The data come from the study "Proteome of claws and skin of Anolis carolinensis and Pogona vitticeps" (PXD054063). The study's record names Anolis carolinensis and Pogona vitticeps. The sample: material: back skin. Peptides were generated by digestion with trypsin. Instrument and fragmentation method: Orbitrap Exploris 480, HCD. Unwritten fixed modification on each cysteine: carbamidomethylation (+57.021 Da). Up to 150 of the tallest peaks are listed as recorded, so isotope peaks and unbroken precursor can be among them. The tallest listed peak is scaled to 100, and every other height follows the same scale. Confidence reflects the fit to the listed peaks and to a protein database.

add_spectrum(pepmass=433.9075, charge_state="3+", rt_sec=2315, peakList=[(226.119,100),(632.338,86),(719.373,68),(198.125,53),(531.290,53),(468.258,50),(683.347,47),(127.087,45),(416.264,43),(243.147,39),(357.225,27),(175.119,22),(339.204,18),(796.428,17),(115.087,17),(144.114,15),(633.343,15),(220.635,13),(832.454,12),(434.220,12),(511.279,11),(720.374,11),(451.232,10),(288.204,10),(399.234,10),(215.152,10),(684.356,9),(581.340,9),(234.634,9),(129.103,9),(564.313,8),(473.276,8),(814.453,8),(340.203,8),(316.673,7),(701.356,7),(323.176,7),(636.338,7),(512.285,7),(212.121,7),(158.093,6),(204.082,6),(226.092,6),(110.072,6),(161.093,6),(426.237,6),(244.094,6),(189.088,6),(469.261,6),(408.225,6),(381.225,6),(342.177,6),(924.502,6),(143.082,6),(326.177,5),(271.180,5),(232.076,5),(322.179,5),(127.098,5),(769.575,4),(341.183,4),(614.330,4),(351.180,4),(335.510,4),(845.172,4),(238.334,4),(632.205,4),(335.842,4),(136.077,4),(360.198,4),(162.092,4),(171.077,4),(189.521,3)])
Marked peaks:
| m/z | ion |
|---|---|
| 144.114 | a1 |
| 158.093 | y1-NH3 |
| 161.093 | internal-ST-CO |
| 162.092 | b3-NH3++ |
| 171.077 | internal-ST-H2O |
| 175.119 | y1 |
| 189.088 | internal-ST |
| 215.152 | a2 |
| 226.119 | b2-NH3 |
| 234.634 | b4++ |
| 243.147 | b2 |
| 244.094 | internal-DQ |
| 271.180 | y2-NH3 |
| 288.204 | y2 |
| 316.673 | y5++ |
| 323.176 | b3-NH3 |
| 326.177 | b6-NH3++ |
| 339.204 | internal-PQL |
| 351.180 | y6-H2O++ |
| 399.234 | y3-NH3 |
| 416.264 | y3 |
| 426.237 | internal-PQLS |
| 451.232 | b4-NH3 |
| 468.258 | b4 |
| 469.261 | b4 isotope |
| 531.290 | y4 |
| 564.313 | b5-NH3 |
| 581.340 | b5 |
| 614.330 | y5-H2O |
| 632.338 | y5 |
| 633.343 | y5 isotope |
| 701.356 | y6-H2O |
| 719.373 | y6 |
| 720.374 | y6 isotope |
| 814.453 | y7-H2O |
| 832.454 | y7 |
Plausible peptides:
1. K[Carbamyl]APQLSTDQLR (60%)
2. [Carbamyl]-KAPQLSTDQLR (25%)
Positional isomers that this scan does not fully resolve.
Organism: Pogona vitticeps